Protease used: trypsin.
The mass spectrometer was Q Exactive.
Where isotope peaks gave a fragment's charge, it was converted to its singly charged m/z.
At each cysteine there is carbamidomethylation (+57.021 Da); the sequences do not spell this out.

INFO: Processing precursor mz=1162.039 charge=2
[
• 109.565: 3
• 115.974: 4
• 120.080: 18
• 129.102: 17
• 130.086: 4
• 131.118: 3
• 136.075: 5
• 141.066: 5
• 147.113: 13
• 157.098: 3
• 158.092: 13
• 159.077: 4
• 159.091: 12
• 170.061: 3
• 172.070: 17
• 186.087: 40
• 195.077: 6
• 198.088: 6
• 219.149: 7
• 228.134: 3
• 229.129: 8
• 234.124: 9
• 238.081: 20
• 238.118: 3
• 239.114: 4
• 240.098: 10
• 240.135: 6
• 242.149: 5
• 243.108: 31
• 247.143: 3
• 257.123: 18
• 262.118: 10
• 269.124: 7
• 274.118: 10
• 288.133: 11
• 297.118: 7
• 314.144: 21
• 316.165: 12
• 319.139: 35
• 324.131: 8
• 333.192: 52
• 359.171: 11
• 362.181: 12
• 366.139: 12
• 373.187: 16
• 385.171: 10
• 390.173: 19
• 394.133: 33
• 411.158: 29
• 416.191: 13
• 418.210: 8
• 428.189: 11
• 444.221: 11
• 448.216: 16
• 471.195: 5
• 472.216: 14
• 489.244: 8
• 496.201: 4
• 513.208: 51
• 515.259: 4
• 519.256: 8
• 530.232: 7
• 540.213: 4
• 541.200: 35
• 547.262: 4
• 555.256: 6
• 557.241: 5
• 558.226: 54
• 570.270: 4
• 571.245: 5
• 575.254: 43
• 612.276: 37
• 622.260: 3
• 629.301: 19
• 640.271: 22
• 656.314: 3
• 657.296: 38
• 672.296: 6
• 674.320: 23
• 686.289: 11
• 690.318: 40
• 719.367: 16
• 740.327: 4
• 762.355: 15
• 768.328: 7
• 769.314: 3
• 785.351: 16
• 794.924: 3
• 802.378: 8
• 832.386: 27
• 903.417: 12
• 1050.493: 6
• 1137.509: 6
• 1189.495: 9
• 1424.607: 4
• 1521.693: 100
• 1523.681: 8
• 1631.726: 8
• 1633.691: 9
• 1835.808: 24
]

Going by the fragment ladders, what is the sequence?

The neutral mass is 2322.063 Da for the 2+ precursor at m/z 1162.039.

In the y series, reading runs from the C-terminus and begins at water plus a proton (19.018):
y1 147.113: +128.095 = K
y2 333.192: +186.079 = W
y3 448.216: +115.024 = D
y4 519.256: +71.040 = A
y6 690.318: +171.062 = a gap that fits G + N (order open)
y8 832.386: +142.068 = a mass that would fit A + A
y9 903.417: +71.031 = A
y10 1050.493: +147.076 = F
y(n) 1521.693: +471.200 = residues left unassigned
Gap from the last y ion to MH+: 801.38 = residues left unassigned

b series, read from the N-terminus, starting from a proton (1.007):
b2 186.087: +185.080 = a gap that fits A + N, or G + Q (order open)
b3 257.123: +71.036 = A
b4 314.144: +57.021 = G
b5 428.189: +114.045 = N
b6 575.254: +147.065 = F
b7 674.320: +99.066 = V
b8 802.378: +128.058 = Q

So far the sequence reads {185.080}AGNFVQ{471.200}FA{142.068}{171.062}ADWK, with masses in place of the unread parts.

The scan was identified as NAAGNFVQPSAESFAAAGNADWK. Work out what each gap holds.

NA weighs 185.080, for the gap of 185.080.
PSAES weighs 471.197, for the gap of 471.200.
AA weighs 142.074, for the gap of 142.068.
GN weighs 171.064, for the gap of 171.062.
Its calculated mass is 2322.067 Da, and the precursor gives 2322.063.

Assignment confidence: 0.99
Annotation: {"120.080": "immonium F", "129.102": "y1-H2O", "130.086": "y1-NH3", "141.066": "int. SA-H2O", "147.113": "y1", "158.092": "a2", "159.077": "int. SA", "159.091": "immonium W", "172.070": "int. GN", "186.087": "b2", "219.149": "int. FV-CO", "228.134": "int. VQ", "229.129": "a3", "234.124": "int. NF-CO", "239.114": "b3-H2O", "240.098": "b3-NH3", "243.108": "int. AGN", "247.143": "int. FV", "257.123": "b3", "262.118": "int. NF", "297.118": "b4-NH3", "314.144": "b4", "316.165": "y2-NH3", "319.139": "int. GNF", "333.192": "y2", "385.171": "int. PSAE", "390.173": "int. AGNF", "411.158": "b5-NH3", "428.189": "b5", "448.216": "y3", "489.244": "int. NFVQ", "519.256": "y4", "547.262": "a6", "557.241": "b6-H2O", "558.226": "b6-NH3", "575.254": "b6", "656.314": "b7-H2O", "657.296": "b7-NH3", "674.320": "b7", "690.318": "y6", "785.351": "b8-NH3", "802.378": "b8", "832.386": "y8", "903.417": "y9", "1050.493": "y10", "1521.693": "y15", "1631.726": "y16-H2O"}